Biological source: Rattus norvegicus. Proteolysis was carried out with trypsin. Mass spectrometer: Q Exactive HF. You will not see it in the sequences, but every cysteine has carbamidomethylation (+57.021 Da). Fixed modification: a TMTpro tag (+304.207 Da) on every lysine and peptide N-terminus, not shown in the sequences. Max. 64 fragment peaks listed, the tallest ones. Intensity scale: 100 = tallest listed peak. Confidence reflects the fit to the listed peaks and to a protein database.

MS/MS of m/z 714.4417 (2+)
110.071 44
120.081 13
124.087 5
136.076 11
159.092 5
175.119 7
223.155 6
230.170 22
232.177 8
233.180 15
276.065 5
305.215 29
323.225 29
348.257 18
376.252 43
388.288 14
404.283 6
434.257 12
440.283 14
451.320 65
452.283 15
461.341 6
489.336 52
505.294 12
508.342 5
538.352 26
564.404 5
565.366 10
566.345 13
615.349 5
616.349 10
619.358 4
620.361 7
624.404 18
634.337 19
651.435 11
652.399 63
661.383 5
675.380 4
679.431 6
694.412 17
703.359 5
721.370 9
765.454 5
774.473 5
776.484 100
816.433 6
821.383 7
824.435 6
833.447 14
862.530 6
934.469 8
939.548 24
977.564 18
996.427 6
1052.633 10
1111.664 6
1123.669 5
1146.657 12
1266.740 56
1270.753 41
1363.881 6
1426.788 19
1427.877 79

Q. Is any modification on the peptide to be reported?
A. Negative.

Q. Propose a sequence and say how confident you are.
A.
1. ALYPLDK | 99%

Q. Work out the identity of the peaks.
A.
* 776.484 = y4
* 1427.877 = precursor
* 451.320 = y1
* 652.399 = b3
* 489.336 = b2
* 376.252 = b1
* 305.215 = intact tag
* 939.548 = y5
* 348.257 = a1
* 624.404 = a3
* 977.564 = b6
* 566.345 = y2
* 136.076 = immonium Y
* 1052.633 = y6
* 461.341 = a2
* 862.530 = b5
* 679.431 = y3

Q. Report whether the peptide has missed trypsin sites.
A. The peptide contains none.

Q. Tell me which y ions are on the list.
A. y1, y2, y3, y4, y5 and y6.

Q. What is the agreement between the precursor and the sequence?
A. By calculation the m/z is 714.4413, which means an error of +0.5 ppm.